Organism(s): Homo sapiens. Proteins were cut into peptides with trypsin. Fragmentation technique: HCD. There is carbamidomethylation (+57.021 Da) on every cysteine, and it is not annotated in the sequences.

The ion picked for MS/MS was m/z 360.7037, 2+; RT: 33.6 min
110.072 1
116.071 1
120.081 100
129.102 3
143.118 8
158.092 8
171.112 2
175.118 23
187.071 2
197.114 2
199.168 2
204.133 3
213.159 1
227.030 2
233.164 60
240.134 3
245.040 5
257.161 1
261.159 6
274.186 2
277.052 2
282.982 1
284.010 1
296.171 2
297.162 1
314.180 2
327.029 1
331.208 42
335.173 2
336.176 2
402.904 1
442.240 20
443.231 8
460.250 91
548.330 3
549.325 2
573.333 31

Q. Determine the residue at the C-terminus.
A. R = arginine.

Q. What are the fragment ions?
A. [(120.081, "imm F"), (158.092, "y1-NH3+"), (175.118, "y1+"), (187.071, "int(EG)"), (233.164, "a2+"), (257.161, "y2-NH3+"), (261.159, "b2+"), (274.186, "y2+"), (314.180, "y3-NH3+"), (331.208, "y3+"), (442.240, "y4-H2O+"), (460.250, "y4+"), (573.333, "y5+")]

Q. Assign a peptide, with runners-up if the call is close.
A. FLEGVR - high, 99%

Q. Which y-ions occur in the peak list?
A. y1, y2, y3, y4 and y5.

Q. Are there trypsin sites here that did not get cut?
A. None.